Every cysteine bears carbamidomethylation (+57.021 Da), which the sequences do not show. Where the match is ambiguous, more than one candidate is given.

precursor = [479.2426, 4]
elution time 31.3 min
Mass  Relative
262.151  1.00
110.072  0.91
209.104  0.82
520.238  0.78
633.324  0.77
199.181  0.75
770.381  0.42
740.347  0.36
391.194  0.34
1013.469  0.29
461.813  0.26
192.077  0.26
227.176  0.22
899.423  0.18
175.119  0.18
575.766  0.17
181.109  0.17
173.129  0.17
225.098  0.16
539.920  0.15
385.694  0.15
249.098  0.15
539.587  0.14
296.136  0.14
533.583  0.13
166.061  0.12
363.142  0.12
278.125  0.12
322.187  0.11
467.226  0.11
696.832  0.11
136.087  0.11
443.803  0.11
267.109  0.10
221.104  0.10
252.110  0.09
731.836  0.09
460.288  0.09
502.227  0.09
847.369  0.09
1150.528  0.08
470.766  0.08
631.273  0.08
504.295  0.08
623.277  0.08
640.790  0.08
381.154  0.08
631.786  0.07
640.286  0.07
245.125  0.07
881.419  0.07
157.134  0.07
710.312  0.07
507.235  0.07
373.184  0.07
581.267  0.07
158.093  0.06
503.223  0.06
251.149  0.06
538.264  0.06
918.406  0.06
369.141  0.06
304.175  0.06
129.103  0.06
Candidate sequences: {"ILAHSIEHNQ(+0.98)HIEESR": "70%", "ILAHSIEHN(+0.98)QHIEESR": "25%"}
Protein's organism: Homo sapiens
Precursor neutral mass: 1912.941 Da
Ions assigned for the leading candidate: 175.119: y1, 262.151: y2, 391.194: y3, 520.238: y4, 633.324: y5, 770.381: y6, 385.694: y6++, 899.423: y7, 1013.469: y8, 507.235: y8++, 1150.528: y9, 575.766: y9++, 640.286: y10++, 696.832: y11++, 740.347: y12++, 539.587: y13+++, 227.176: b2, 158.093: y1-NH3, 245.125: y2-NH3, 373.184: y3-H2O, 502.227: y4-H2O, 252.110: y4-NH3++, 881.419: y7-H2O, 731.836: y12-NH3++, 504.295: b5-H2O, 199.181: a2, 181.109: int(AH-CO), 209.104: int(AH), 225.098: int(HS), 249.098: int(EH-H2O), 251.149: int(HI), 267.109: int(EH), 278.125: int(AHS-H2O), 296.136: int(AHS), 322.187: int(LAH), 363.142: int(EHN-H2O), 381.154: int(EHN), 467.226: int(HSIE), 110.072: H immonium, 539.920: y13+++ iso1, 640.790: y10++ iso1

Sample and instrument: Sample origin: Homo sapiens. Digested with trypsin. Precursors were fragmented using HCD.